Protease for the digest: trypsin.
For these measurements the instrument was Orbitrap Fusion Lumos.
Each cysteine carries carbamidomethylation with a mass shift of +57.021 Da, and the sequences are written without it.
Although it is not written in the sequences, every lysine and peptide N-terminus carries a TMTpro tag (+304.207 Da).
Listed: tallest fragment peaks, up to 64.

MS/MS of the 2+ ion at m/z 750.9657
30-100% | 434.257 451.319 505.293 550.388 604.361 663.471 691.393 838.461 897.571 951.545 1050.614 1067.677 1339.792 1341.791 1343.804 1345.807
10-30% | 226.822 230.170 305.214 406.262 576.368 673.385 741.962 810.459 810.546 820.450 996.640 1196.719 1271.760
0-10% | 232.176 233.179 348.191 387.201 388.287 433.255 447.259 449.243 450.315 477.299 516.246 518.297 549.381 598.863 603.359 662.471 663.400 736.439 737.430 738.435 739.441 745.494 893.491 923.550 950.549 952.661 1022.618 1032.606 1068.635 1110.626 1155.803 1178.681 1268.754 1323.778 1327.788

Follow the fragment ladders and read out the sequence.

Precursor m/z = 750.9657, charge = 2+, neutral mass = 1499.917 Da.

y-ion series, C-terminus onward, starting at 19.018 (water plus a proton):
y1 451.319: +432.301 = K(+304.21)
y2 550.388: +99.069 = V
y3 663.471: +113.083 = L/I
y4 810.546: +147.075 = F
y5 897.571: +87.025 = S
y6 996.640: +99.069 = V
y7 1067.677: +71.037 = A
What is left from the last y ion to MH+: 433.25 = E with the terminal +304.21

b series, read from the N-terminus, starting from a proton (1.007):
b1 434.257: +433.250 = E with the terminal +304.21
b2 505.293: +71.036 = A
b3 604.361: +99.068 = V
b4 691.393: +87.032 = S
b5 838.461: +147.068 = F
b6 951.545: +113.084 = L/I
b7 1050.614: +99.069 = V
MH+ - H2O - last b ion: 432.30 = K(+304.21)

Peptide: EAVSFLVK | calculated mass: 1499.921 Da. The ladders do not distinguish L from I.

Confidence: 0.99
Fragment annotation:
intact tag	305.21
int. SFL	348.19
a1	406.26
b1	434.26
int. VSFL	447.26
y1	451.32
a2	477.30
b2	505.29
y2	550.39
a3	576.37
b3	604.36
a4	663.40
y3	663.47
b4-H2O	673.39
b4	691.39
parent-H2O++	741.96
y4	810.55
b5-H2O	820.45
b5	838.46
y5	897.57
a6	923.55
b6	951.55
y6	996.64
a7	1022.62
b7-H2O	1032.61
b7	1050.61
y7	1067.68